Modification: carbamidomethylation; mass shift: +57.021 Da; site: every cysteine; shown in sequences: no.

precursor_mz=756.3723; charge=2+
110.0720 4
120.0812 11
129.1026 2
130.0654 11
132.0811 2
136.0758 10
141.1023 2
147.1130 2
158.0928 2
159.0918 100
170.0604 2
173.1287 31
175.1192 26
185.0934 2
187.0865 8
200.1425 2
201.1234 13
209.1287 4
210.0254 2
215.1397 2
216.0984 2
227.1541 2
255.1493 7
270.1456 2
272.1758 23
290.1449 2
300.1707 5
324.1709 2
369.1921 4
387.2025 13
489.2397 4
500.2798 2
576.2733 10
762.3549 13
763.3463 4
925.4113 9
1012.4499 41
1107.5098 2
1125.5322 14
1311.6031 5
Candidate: SIWISYWSQADR (confidence 99%)
Theoretical neutral mass: 1510.7205 Da | Intensity explained: 82% | Bond coverage: 9 of 11 | Stretches of unproven order: S1-I2, Q9-A10
Annotation:
- 175.1192: y1
- 290.1449: y2
- 489.2397: y4
- 576.2733: y5
- 762.3549: y6
- 925.4113: y7
- 1012.4499: y8
- 1125.5322: y9
- 1311.6031: y10
- 201.1234: b2
- 387.2025: b3
- 500.2798: b4
- 158.0928: y1-17
- 1107.5098: y9-18
- 369.1921: b3-18
- 173.1287: a2
- 216.0984: internal-SQ
- 272.1758: internal-IW-28
- 300.1707: internal-IW
- 136.0758: immonium Y
- 159.0918: immonium W

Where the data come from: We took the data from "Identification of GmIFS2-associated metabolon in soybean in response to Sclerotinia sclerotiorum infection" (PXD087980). The origin of the sample is Glycine max. Sample conditions: strain: Williams 82; material: stem; genotype: GmIFS2-YFP transgenic; treatment: Sclerotinia sclerotiorum infection; extract: anti-GFP co-immunoprecipitation. Digestion of the proteins employed trypsin. The experiment used Q Exactive as its mass spectrometer.